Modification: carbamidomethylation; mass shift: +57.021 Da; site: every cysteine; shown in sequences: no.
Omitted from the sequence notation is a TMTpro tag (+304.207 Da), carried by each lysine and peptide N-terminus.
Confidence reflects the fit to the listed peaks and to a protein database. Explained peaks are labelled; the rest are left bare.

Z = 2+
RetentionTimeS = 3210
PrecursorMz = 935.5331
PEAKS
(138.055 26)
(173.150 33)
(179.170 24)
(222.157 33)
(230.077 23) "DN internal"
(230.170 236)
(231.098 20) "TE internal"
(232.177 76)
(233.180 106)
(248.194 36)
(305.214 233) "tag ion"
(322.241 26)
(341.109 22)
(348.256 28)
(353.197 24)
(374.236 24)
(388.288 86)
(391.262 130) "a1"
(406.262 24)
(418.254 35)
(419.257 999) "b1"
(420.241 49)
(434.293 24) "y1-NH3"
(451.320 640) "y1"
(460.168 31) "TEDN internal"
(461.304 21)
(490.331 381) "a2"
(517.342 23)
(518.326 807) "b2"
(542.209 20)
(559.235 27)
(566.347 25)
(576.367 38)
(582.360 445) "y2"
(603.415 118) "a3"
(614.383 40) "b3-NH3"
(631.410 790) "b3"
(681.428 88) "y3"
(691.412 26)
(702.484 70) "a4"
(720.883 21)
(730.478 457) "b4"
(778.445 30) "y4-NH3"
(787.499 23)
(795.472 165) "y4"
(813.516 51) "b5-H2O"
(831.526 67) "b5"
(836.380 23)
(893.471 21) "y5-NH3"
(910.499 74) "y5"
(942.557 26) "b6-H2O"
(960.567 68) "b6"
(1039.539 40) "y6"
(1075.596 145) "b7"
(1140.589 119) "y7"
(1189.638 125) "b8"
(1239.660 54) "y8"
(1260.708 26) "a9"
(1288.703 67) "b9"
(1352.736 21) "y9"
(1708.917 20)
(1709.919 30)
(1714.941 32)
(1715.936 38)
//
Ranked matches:
1) NVLVTEDNVMK, almost certain
Monoisotopic mass: 1869.0527 Da; Order not shown by the fragments: none

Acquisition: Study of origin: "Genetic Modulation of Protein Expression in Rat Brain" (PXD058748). Material from Rattus norvegicus was analysed. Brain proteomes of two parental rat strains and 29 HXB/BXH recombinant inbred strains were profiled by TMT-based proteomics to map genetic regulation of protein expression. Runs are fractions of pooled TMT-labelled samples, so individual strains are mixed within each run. Conditions of this sample: material: whole brain. Proteins were subjected to digestion with trypsin. Instrument and fragmentation method: Orbitrap Fusion, HCD.